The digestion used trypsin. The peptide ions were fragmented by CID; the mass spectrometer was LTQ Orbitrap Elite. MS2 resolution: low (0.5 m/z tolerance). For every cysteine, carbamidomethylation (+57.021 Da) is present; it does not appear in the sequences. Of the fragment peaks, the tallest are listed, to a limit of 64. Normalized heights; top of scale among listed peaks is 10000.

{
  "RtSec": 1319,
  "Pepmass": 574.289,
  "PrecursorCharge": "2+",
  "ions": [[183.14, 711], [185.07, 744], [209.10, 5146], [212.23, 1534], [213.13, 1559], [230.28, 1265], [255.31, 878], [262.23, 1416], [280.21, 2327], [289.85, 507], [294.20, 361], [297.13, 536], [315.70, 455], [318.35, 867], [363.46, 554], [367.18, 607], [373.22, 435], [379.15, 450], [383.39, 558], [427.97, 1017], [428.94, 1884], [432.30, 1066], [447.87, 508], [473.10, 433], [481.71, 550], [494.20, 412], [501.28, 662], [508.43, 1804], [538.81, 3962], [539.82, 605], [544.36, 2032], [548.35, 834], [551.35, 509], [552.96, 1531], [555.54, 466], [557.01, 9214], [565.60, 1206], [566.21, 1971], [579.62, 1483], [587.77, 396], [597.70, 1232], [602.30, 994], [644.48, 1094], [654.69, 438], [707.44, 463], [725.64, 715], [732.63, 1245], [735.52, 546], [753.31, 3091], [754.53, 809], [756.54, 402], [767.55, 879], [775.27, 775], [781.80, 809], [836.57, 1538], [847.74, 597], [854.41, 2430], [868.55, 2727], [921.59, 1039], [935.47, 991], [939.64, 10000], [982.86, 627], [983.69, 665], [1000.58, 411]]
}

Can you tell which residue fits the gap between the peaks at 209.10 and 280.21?
Observed 71.11, residue mass 71.04, matched to alanine (A).

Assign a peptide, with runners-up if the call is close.
AHASTEGVTKF (confident, 99%)

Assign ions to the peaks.
b(2)+ = 209.10; b(3)-H2O+ = 262.23; b(3)+ = 280.21; y(2)+ = 294.20; b(4)+ = 367.18; b(9)++ = 427.97; y(4)+ = 494.20; y(10)++ = 538.81; y(5)+ = 551.35; parent-H2O++ = 565.60; b(8)-H2O+ = 735.52; b(8)+ = 753.31; b(9)-H2O+ = 836.57; b(9)+ = 854.41; y(8)+ = 868.55; y(9)-H2O+ = 921.59; y(9)+ = 939.64

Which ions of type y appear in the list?
y2, y4, y5, y8, y9 and y10.

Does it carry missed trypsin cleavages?
The count is 1, after K10.

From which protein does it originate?
Phosphoglycerate kinase 1, chloroplastic (PGK1, Q9LD57), residues 231 to 241; number of other genes with the same peptide: 2.